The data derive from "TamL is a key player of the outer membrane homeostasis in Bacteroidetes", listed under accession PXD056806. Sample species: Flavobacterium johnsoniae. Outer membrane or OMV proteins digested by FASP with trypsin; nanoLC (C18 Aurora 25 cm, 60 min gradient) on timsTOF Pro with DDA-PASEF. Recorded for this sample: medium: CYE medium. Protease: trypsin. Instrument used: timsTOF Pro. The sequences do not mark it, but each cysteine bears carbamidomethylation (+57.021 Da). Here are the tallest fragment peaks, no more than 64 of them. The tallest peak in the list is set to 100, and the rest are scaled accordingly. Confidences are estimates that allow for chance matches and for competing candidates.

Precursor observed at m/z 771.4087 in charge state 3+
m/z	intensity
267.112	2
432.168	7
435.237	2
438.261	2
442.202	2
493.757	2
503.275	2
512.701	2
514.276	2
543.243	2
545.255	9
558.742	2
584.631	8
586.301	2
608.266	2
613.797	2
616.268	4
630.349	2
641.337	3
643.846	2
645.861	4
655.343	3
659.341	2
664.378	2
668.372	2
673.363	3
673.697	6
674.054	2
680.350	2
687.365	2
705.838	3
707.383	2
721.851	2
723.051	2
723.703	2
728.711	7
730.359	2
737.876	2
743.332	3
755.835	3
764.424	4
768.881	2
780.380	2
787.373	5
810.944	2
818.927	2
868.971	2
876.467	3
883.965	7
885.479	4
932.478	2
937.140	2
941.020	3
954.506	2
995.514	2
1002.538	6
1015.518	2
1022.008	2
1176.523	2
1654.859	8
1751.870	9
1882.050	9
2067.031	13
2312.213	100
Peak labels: 1654.859 y14; 941.020 y16^2 +LL; 432.168 b3 +MYH; 545.255 b4 +L; 787.373 b6 +LE; 655.343 b11^2; 883.965 b15^2; 2067.031 b17 +YH; 493.757 y8-17^2; 818.927 y14-18^2; 267.112 a2; 2312.213 precursor
Peptide: MYHLLEHVGTKPNVFYHVK, 90%
PTMs: none
Chemical formula: C109H162N28O26S
Precursor mass error: +4.6 ppm
Matched intensity: 51%
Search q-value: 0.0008
Measured neutral mass: 2311.204 Da